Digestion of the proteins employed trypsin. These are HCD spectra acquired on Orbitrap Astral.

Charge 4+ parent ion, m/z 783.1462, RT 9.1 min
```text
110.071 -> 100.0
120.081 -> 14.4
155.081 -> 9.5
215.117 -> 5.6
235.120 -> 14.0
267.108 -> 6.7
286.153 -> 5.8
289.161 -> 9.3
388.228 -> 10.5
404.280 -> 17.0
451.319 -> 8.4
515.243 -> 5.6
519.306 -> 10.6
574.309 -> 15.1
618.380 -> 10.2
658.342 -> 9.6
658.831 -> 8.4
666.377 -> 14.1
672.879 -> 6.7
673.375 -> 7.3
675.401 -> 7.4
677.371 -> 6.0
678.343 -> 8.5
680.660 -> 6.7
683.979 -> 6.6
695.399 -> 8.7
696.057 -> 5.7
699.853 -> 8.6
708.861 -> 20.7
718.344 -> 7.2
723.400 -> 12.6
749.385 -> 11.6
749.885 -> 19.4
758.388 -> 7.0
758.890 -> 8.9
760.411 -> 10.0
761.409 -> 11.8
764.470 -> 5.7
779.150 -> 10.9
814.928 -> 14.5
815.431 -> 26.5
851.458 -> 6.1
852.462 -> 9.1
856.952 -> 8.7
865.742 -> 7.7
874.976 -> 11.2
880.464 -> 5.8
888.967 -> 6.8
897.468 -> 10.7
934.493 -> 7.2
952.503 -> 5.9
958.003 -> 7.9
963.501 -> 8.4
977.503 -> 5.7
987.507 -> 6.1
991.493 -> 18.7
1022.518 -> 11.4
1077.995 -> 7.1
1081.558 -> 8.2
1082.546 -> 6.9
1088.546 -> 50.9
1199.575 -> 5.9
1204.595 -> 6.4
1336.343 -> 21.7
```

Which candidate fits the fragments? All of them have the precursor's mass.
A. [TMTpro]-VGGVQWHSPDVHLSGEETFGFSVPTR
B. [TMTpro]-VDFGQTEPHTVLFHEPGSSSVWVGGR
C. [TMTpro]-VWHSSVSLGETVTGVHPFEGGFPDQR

B fits best. Looking at matched b and y ions, we get 1 for A, 18 for B and 2 for C.

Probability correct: 0.99
Fragment ions: H immonium = 110.071 | F immonium = 120.081 | int. PG = 155.081 | y2-NH3 = 215.117 | int. PH = 235.120 | int. HE = 267.108 | int. VW = 286.153 | y3 = 289.161 | y4 = 388.228 | b1 = 404.280 | int. PGSSSV = 515.243 | b2 = 519.306 | y5 = 574.309 | b9²⁺ = 658.342 | b3 = 666.377 | y6 = 673.375 | a4 = 695.399 | b10-H2O²⁺ = 699.853 | b10²⁺ = 708.861 | b4 = 723.400 | b11-H2O²⁺ = 749.385 | b11-NH3²⁺ = 749.885 | b11²⁺ = 758.388 | b11²⁺ iso1 = 758.890 | y7 = 760.411 | b12²⁺ = 814.928 | b12²⁺ iso1 = 815.431 | b5 = 851.458 | b6-H2O = 934.493 | b6 = 952.503 | y10 = 991.493 | b7 = 1081.558 | y11 = 1088.546 | y12-H2O = 1199.575